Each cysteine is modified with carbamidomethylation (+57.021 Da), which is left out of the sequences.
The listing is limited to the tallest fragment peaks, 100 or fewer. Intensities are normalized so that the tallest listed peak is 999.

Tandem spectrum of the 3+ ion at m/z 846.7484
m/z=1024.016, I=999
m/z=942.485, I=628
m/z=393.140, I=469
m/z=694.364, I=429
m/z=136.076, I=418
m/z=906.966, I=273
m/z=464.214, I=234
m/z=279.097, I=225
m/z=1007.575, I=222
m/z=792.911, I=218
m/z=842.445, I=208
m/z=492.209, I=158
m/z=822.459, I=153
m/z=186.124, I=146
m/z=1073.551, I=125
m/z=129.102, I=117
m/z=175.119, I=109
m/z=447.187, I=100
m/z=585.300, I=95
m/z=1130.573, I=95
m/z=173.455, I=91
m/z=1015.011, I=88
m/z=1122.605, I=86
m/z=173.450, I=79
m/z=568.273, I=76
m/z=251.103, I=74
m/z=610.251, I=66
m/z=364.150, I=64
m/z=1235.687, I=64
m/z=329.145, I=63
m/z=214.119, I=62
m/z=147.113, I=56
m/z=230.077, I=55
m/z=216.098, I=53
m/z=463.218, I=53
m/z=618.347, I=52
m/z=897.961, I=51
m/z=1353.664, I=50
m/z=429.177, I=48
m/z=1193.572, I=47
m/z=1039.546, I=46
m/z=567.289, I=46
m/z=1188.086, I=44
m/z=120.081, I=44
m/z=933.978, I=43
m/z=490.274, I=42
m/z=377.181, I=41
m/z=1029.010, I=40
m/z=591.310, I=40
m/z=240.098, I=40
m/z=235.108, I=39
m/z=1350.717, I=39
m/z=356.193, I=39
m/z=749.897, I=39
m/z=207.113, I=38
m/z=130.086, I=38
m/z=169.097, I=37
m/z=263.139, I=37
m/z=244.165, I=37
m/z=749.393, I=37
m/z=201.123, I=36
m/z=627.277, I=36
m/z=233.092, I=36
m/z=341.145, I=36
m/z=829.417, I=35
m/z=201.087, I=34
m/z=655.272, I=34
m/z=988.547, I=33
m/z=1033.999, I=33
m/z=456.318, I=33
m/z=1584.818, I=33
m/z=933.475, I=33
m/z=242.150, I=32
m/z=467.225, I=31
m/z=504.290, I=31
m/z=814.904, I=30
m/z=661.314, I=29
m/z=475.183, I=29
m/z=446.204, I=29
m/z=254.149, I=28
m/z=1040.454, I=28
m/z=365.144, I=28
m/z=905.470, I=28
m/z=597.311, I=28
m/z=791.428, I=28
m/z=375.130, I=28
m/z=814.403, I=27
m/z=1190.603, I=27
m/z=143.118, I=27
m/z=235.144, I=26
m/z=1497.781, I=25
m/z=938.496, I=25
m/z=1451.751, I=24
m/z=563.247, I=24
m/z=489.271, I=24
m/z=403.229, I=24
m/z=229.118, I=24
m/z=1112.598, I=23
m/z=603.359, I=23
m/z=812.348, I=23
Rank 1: YDNVYAEVSFDIDGKKPGHVER
Estimated confidence: confident, 99%
Molecular formula: C113H168N30O37 | Calculated monoisotopic mass: 2537.2187 Da | Mass error: +1.9 ppm | Matched intensity: 77% | Bond coverage: 18 of 21 | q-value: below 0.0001 | Protein match: Extracellular solute-binding protein, family 1 (SMUL_2868, A0AA86ANI4) | Taxon: Sulfurospirillum multivorans | Precursor neutral mass: 2537.223 Da
Annotation: 175.12 [y1] | 403.23 [y3] | 597.31 [y5] | 694.36 [y6] | 822.46 [y7] | 1007.58 [y9] | 504.29 [y9^2+] | 1122.61 [y10] | 1235.69 [y11] | 618.35 [y11^2+] | 1350.72 [y12] | 1497.78 [y13] | 749.39 [y13^2+] | 1584.82 [y14] | 792.91 [y14^2+] | 842.45 [y15^2+] | 906.97 [y16^2+] | 942.49 [y17^2+] | 1024.02 [y18^2+] | 1073.55 [y19^2+] | 1130.57 [y20^2+] | 1188.09 [y21^2+] | 279.10 [b2] | 393.14 [b3] | 492.21 [b4] | 655.27 [b5] | 897.96 [y16-18^2+] | 933.48 [y17-18^2+] | 933.98 [y17-17^2+] | 1015.01 [y18-18^2+] | 375.13 [b3-18] | 475.18 [b4-17] | 251.10 [a2] | 365.14 [a3] | 464.21 [a4] | 627.28 [a5] | 186.12 [internal GK] | 201.09 [internal AE] | 201.12 [internal EV-28] | 207.11 [internal YA-28] | 214.12 [internal NV] | 229.12 [internal EV] | 230.08 [internal DN] | 235.11 [internal YA] | 235.14 [internal VY-28] | 263.14 [internal VY] | 329.15 [internal DNV] | 364.15 [internal YAE] | 377.18 [internal NVY] | 463.22 [internal VYAE] | 120.08 [imm. F] | 136.08 [imm. Y] | 749.90 [y13^2+ iso1]

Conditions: Species in the dataset: Sulfurospirillum multivorans and Sulfurospirillum cavolei NBRC 109482. Sample details: material: cells; extract: crude extract, short SDS gel cleanup. The digest was prepared with trypsin. Fragmentation was carried out by HCD, with Orbitrap Fusion as the instrument.